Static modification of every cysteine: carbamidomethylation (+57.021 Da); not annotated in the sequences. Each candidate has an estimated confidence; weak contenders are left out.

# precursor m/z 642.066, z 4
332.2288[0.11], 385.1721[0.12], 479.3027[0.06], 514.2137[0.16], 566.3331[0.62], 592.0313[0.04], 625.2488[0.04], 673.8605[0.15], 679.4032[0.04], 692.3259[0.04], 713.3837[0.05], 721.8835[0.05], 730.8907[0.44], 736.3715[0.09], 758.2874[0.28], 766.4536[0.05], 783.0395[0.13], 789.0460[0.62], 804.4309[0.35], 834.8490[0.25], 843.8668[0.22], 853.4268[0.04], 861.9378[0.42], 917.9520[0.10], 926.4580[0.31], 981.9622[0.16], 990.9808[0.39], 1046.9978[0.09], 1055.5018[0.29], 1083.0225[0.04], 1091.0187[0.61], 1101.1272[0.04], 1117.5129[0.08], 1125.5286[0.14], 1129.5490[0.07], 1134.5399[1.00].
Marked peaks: 332.2288 -> y3; 479.3027 -> y4; 566.3331 -> y5; 766.4536 -> y7; 673.8605 -> y11²⁺; 730.8907 -> y12²⁺; 804.4309 -> y13²⁺; 861.9378 -> y14²⁺; 926.4580 -> y15²⁺; 990.9808 -> y16²⁺; 1055.5018 -> y17²⁺; 1091.0187 -> y18²⁺; 1134.5399 -> y19²⁺; 789.0460 -> y20³⁺; 1117.5129 -> b19²⁺; 721.8835 -> y12-H2O²⁺; 853.4268 -> y14-NH3²⁺; 917.9520 -> y15-NH3²⁺; 1046.9978 -> y17-NH3²⁺; 1125.5286 -> y19-H2O²⁺; 385.1721 -> int. PSAE; 514.2137 -> int. PSAEE
Candidate: SIPSAEEEDFNYRFNSISFKGK, 99%
PTMs: none | Molecular formula: C115H169N29O38 | Monoisotopic mass: 2564.2183 Da | Explained intensity: 81% | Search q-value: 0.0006 | Order not shown by the fragments: S1-I2, Y12-N15, S16-I17, K20-K22

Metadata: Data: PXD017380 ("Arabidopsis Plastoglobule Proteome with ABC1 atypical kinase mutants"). Sample species: Arabidopsis thaliana. enzyme=trypsin. Measurements were performed with Q Exactive as the instrument.